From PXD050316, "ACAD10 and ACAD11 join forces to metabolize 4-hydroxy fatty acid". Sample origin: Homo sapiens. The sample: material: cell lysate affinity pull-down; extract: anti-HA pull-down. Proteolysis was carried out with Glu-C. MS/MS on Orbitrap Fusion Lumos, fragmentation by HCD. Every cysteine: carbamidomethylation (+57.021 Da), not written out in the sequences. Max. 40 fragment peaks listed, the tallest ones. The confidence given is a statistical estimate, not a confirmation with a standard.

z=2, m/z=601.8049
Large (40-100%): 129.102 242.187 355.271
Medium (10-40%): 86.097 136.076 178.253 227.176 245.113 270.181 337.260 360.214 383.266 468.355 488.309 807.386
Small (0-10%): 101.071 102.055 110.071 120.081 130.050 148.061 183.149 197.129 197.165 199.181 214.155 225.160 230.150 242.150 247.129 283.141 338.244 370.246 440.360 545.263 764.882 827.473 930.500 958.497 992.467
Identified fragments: no ion series assigned
Call: unassigned
Observed mass: 1201.595 Da